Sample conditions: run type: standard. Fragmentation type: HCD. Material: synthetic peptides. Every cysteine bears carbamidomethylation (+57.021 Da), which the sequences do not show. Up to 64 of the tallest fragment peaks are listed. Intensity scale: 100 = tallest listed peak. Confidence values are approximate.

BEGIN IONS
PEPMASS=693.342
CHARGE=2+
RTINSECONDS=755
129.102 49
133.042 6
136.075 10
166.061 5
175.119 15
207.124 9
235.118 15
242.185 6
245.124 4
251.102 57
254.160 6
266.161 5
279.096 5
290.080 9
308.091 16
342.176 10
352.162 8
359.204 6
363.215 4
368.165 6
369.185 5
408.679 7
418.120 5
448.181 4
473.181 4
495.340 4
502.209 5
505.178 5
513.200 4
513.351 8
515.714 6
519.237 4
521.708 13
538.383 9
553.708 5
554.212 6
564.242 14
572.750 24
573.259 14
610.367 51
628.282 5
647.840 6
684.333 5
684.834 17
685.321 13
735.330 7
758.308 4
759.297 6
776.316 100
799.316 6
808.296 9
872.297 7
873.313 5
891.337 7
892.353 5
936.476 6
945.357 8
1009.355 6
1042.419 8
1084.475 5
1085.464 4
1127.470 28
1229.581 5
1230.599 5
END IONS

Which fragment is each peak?
imm C(cam) 133.042 | y1 175.119 | b2 242.185 | y2-NH3 245.124 | PR internal 254.160 | y3-NH3 342.176 | y3 359.204 | PRD internal 369.185 | PCC internal 418.120 | b4 495.340 | y4-NH3 502.209 | y8-NH3 2+ 515.714 | y4 519.237 | y9-NH3 2+ 564.242 | y9 2+ 572.750 | b5 610.367 | y10-NH3 2+ 628.282 | p-H2O 2+ 684.333 | p-NH3 2+ 684.834 | y6-H2O 758.308 | y6-NH3 759.297 | y6 776.316 | y7 891.337 | y9-NH3 1127.470

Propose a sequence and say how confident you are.
LKPRDPCCPSR
P(correct): 99%

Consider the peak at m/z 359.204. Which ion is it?
The peak at m/z 359.204 is the ion y3, which here means the last 3 residues (PSR), charge 1+.

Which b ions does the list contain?
b2, b4 and b5.

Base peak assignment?
m/z 776.316 is labelled y6, which refers to the last 6 residues (PCCPSR), charge 1+.